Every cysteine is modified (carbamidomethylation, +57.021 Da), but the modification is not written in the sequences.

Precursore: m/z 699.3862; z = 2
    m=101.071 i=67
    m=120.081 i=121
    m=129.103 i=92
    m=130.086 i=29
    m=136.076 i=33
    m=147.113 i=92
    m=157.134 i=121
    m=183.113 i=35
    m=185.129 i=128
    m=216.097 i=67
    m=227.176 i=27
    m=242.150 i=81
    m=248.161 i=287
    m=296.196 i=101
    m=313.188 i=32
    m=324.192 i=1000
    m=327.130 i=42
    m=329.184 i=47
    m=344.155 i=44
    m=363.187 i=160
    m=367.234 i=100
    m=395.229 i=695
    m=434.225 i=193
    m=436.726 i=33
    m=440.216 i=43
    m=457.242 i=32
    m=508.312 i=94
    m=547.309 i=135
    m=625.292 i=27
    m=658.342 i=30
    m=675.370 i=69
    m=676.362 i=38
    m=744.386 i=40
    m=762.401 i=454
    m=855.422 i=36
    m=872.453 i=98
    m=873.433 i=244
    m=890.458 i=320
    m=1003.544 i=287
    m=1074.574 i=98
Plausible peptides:
- [Gln->pyro-Glu]-QVLALQSQLADTK: near certain
Chemical formula: C61H104N16O21
Calculated monoisotopic mass: 1396.7562 Da
Bond coverage: 10 of 12
Source protein: Myosin-10 (MYH10, P35580)
Residues: 1365-1377
Taxon: Homo sapiens
Precursor neutral mass: 1396.758 Da
Residues the ladder does not order: Q1-L3
Identified fragments: imm. Q = 101.07; y1-18 = 129.10; y1-17 = 130.09; y1 = 147.11; int LA-28 = 157.13; a2 = 183.11; int LA = 185.13; int QS = 216.10; int LQ = 242.15; y2 = 248.16; a3 = 296.20; int ALQ = 313.19; b3 = 324.19; y6-18^2 = 329.18; int QSQ = 344.16; y3 = 363.19; a4 = 367.23; b4 = 395.23; y4 = 434.23; y8-18^2 = 436.73; int LQSQ = 457.24; b5 = 508.31; y5 = 547.31; y6-17 = 658.34; y6 = 675.37; y7-18 = 744.39; y7 = 762.40; y8-18 = 872.45; y8-17 = 873.43; y8 = 890.46; y9 = 1003.54; y10 = 1074.57

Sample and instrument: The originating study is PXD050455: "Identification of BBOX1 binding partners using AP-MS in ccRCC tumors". The sample material stems from Homo sapiens. Tumor lysates were ultracentrifuged and about 60 mg protein was immunoprecipitated with HA-agarose. Eluates in 8M urea were TCA-precipitated, reduced, alkylated, trypsin-digested and C18-desalted. Technical duplicates were run on Easy nLC 1200 with Q Exactive HF. Experimental condition: material: cell-derived xenograft tumor; extract: HA-agarose immunoprecipitate, tryptic digest. Proteins were digested with trypsin. Run on Q Exactive HF, fragmented with HCD.